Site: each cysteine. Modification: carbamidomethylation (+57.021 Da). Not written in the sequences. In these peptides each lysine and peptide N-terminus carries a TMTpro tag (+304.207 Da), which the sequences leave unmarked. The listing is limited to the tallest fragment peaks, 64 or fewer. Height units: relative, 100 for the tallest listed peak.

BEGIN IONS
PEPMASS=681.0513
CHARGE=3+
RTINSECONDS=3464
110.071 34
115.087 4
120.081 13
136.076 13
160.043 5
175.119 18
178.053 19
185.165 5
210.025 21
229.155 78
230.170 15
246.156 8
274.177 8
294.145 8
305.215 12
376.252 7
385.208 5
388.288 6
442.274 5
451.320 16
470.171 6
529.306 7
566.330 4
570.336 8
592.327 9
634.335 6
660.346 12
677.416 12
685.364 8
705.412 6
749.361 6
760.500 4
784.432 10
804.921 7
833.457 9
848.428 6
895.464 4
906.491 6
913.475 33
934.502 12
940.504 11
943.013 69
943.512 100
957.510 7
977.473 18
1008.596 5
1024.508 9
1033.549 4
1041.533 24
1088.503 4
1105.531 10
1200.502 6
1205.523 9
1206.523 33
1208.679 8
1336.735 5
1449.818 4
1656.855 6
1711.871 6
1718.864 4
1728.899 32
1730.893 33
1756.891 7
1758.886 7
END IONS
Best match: ASELQAECAGLRK (confidence 90%)
PTMs: only the fixed ones; Chemical formula: C74[13C]14H151N21[15N]4O27S; Precursor error: +1.8 ppm; Cleavages seen: 6 of 12; Protein: Fibrinogen C domain-containing protein 1 (Fibcd1, A2AV25); Position in protein: 149-161; Observed mass: 2040.132 Da; Residues whose order the peaks leave open: S2-E3, A6-E7, C8-R12
Peak annotations: 305.215 -> whole tag, 376.252 -> b1, 451.320 -> y1, 592.327 -> b3, 677.416 -> a4, 705.412 -> b4, 760.500 -> y4-NH3, 1008.596 -> y6, 1033.549 -> b7, 1208.679 -> y8, 1336.735 -> y9, 1449.818 -> y10

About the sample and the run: Organisms in this study: Acyrthosiphon pisum and Mus musculus. Sample conditions: material: tissue membrane protein fraction (pooled TMT mix of six tissues); tmt channels: kidney, heart, brain, liver, brown adipose tissue, white adipose tissue (2 replicates each), tissue mixture; extract: SDC-ACE enriched de-palmitoylated peptides; method: TMTpro labelling, high pH RP fractionation, Orbitrap Exploris 480, HCD; fraction: high pH fraction 04. The proteins underwent trypsin digestion. Fragmentation | HCD.